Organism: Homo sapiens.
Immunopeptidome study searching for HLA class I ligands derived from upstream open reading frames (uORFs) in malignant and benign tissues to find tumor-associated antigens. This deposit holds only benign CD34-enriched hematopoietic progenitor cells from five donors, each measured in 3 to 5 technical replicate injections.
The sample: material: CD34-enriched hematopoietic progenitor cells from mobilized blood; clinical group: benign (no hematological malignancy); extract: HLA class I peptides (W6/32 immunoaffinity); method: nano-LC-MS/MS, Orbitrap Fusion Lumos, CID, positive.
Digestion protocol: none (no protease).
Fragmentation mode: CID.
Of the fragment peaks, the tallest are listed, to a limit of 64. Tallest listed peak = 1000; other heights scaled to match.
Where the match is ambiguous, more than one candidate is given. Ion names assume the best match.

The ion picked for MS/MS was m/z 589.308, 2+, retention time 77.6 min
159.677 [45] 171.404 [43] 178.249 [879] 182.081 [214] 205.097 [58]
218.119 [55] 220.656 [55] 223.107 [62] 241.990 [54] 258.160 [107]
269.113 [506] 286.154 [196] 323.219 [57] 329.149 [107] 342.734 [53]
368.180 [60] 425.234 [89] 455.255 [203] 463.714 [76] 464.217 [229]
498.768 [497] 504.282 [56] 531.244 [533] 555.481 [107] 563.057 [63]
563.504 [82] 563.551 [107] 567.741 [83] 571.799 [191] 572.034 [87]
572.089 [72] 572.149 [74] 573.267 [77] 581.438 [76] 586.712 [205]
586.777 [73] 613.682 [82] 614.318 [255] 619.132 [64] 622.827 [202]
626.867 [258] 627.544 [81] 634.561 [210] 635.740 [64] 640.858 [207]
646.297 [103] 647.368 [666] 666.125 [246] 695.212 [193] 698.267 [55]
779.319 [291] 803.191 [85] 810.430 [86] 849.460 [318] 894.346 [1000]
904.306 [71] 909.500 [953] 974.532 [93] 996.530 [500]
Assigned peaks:
- y1, 182.081
- y2, 269.113
- y3, 368.180
- y4, 531.244
- b5, 647.368
- b6, 810.430
- b7, 909.500
- b7^2, 455.255
- b8, 996.530
- b8^2, 498.768
Top hit: RMFLVYVSY
Estimated confidence: 99%
Modifications: none
Chemical formula: C57H84N12O13S
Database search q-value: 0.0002
Protein match: Trafficking protein particle complex subunit 11 (TRAPPC11, Q7Z392)
Location: 851-859
Protein's organism: Homo sapiens